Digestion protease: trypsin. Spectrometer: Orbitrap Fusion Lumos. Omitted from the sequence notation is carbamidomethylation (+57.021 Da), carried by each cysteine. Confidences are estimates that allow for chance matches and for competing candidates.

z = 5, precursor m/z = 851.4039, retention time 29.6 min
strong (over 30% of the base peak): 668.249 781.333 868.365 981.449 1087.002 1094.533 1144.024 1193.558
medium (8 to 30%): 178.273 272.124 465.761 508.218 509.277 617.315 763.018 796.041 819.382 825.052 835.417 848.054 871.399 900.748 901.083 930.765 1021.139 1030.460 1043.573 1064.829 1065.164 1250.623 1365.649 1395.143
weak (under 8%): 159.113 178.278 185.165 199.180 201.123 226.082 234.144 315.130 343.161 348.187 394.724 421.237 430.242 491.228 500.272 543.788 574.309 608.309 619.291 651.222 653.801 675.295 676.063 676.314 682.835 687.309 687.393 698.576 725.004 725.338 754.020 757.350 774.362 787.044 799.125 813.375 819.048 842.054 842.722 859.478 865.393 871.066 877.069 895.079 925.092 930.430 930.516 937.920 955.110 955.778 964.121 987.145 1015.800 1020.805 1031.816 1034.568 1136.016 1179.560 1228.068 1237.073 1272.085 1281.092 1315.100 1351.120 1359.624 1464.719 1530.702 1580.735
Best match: SVIHHLTAASSEMDEEHGQLNVSSSAAVDGVIISLCCNSK (very high)
Calculated mass: 4251.9835 Da
Precursor mass error: -0.1 ppm
Share of listed intensity explained: 73%
Backbone bonds with an ion: 27 of 39
Precursor neutral mass: 4251.983 Da
Residues whose order the peaks leave open: S1-H5, S11-E12, D14-H17, G18-Q19, S24-A26, S39-K40
Peak identities: 159.113 = a2, 201.123 = IS internal, 234.144 = y2, 272.124 = VDG internal, 343.161 = AVDG internal, 348.187 = y3, 394.724 = b7++, 421.237 = b8-H2O++, 430.242 = b8++, 465.761 = b9++, 491.228 = y8++, 500.272 = b10-H2O++, 508.218 = y4, 509.277 = b10++, 543.788 = b11-H2O++, 574.309 = b5, 608.309 = b12-H2O++, 617.315 = b12++, 651.222 = y5-NH3, 668.249 = y5, 682.835 = b13++, 687.309 = b19+++, 687.393 = b6, 725.004 = b20+++, 725.338 = b20+++ 13C, 763.018 = b21+++, 781.333 = y6, 796.041 = b22+++, 825.052 = b23+++, 859.478 = b8, 868.365 = y7, 930.430 = b27+++, 930.516 = b9, 930.765 = b27+++ 13C, 937.920 = b17++, 981.449 = y8, 1020.805 = b30+++, 1021.139 = b30+++ 13C, 1030.460 = b19++, 1087.002 = b20++, 1094.533 = y9, 1144.024 = b21++, 1193.558 = b22++, 1228.068 = b23-H2O++, 1237.073 = b23++, 1250.623 = y11, 1272.085 = b24-NH3++, 1315.100 = b25-H2O++, 1351.120 = b26-NH3++, 1359.624 = b26++, 1365.649 = y12, 1395.143 = b27++, 1464.719 = y13, 1530.702 = b30++